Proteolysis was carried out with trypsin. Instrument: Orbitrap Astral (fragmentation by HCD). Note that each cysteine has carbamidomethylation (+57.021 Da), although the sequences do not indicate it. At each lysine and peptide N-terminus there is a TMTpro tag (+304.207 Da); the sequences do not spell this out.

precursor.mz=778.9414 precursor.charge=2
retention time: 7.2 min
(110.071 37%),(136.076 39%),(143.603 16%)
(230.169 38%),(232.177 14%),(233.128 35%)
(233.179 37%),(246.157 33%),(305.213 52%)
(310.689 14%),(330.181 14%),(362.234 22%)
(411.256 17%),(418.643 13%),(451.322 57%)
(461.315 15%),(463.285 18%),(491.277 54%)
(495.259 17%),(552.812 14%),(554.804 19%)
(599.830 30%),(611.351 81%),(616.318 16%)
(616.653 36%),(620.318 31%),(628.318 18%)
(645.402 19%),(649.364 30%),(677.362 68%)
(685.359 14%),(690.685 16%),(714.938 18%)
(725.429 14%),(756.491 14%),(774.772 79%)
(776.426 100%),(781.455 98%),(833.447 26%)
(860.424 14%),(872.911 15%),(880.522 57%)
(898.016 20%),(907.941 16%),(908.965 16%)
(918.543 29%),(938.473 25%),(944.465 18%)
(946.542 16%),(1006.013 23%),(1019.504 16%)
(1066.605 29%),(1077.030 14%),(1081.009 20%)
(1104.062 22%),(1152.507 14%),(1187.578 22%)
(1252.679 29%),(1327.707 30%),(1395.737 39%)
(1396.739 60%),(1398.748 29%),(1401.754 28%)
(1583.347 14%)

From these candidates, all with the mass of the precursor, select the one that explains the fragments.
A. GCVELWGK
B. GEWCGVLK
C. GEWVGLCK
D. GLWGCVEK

C: GEWVGLCK. b and y ions that find a matching peak: 2 for A, 6 for B, 11 for C and 2 for D.

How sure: 99%
Peak identities:
ion	m/z
tag ion	305.213
b1	362.234
y1	451.322
a2	463.285
b2	491.277
y2	611.351
a3	649.364
b3	677.362
b4	776.426
y4	781.455
b5	833.447
y5	880.522
b6	946.542
y6	1066.605